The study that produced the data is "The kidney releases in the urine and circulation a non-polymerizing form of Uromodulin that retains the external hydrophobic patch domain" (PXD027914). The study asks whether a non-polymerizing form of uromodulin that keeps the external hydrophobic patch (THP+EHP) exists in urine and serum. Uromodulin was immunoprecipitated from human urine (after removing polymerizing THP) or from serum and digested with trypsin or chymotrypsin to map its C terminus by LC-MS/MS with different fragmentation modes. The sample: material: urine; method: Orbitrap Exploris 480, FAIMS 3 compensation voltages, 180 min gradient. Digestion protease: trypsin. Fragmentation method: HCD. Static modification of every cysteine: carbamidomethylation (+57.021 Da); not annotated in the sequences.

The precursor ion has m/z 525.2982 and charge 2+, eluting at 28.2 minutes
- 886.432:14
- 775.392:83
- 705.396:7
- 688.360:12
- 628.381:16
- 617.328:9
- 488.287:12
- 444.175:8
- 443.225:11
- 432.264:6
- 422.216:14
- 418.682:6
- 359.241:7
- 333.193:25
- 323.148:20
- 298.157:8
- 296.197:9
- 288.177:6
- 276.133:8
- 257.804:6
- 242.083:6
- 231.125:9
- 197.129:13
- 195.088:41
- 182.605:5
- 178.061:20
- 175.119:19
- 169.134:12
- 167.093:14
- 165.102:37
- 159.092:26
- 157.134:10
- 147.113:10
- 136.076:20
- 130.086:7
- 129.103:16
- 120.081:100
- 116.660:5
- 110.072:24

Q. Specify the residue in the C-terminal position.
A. Residue: lysine (K).

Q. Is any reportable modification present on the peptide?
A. No, none to report.

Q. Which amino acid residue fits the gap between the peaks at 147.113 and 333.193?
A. With a residue mass of 186.079, tryptophan (W) matches the gap of 186.080.

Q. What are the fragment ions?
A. y1+ 147.113, y2+ 333.193, y3+ 432.264, y5+ 628.381, b2+ 195.088, b3+ 323.148, b4+ 422.216, y1-H2O+ 129.103, y1-NH3+ 130.086, a2+ 167.093, internal-VPV 296.197, imm H 110.072, imm W 159.092

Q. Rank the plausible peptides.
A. GHQVPVVWK
Certainty: 99%
Also possible: none close

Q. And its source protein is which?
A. Inter-alpha-trypsin inhibitor heavy chain H5 (ITIH5, Q86UX2), residues 883 to 891.

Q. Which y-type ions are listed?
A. y1, y2, y3 and y5.